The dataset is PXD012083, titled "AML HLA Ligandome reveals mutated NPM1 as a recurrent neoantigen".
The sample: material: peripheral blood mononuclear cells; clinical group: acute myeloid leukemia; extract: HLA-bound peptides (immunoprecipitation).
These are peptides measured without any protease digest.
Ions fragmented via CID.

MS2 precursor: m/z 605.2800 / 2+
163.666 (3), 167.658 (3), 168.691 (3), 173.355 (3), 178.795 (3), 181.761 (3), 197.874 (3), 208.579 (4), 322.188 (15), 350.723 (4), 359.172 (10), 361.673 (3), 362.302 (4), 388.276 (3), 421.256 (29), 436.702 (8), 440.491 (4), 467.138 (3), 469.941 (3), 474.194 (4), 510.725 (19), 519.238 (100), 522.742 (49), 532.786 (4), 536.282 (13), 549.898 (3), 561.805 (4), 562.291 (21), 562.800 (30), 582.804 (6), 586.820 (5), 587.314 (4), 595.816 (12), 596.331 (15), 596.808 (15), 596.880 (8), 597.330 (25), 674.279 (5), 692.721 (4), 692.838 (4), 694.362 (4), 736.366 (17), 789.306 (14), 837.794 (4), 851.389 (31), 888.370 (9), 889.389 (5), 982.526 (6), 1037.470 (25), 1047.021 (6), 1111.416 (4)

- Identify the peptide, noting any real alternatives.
  TAWDEADVRF
Chance of being right: 99%

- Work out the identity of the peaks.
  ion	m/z
y2	322.19
y3	421.26
y4	536.28
y6	736.37
y7	851.39
y8	1037.47
y8++	519.24
b3	359.17
b4	474.19
b6	674.28
b7	789.31
b8	888.37
b9++	522.74
y8-NH3++	510.73

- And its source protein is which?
  Glucose-6-phosphate exchanger SLC37A1 (SLC37A1, P57057), residues 54 to 63.

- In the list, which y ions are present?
  y2, y3, y4, y6, y7 and y8.

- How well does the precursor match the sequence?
  Error -0.6 ppm vs. calculated m/z 605.2804.